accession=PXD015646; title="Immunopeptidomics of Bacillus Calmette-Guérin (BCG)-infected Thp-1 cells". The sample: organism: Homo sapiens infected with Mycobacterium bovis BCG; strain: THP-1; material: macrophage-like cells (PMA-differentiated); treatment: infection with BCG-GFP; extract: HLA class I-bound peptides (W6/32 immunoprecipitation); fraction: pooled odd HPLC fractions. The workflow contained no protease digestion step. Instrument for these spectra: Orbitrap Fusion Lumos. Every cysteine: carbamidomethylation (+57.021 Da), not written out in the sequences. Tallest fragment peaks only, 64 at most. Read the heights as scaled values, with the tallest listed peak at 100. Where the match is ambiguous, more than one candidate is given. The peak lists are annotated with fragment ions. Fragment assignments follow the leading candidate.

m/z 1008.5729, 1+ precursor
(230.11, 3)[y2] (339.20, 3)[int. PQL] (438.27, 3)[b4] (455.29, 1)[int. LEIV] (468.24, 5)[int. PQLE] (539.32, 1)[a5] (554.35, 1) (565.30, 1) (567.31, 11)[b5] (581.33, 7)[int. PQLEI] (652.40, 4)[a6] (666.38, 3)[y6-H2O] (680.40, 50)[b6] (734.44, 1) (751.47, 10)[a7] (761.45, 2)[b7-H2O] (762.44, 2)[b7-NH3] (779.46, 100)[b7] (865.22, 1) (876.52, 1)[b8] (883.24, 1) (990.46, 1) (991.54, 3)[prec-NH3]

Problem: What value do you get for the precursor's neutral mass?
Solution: From (m/z − 1.00728) × 1 we get 1007.566 Da.

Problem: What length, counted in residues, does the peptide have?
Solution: The peptide is 9 residues long.

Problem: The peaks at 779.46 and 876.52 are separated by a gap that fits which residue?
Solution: Spacing 97.06 -> proline (P), residue mass 97.05.

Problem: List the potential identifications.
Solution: VPQLEIVPN
Confidence in the match: 0.90

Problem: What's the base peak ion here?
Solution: The ion b7 accounts for m/z 779.46: the first 7 residues (VPQLEIV), charge 1+.

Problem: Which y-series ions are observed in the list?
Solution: y2.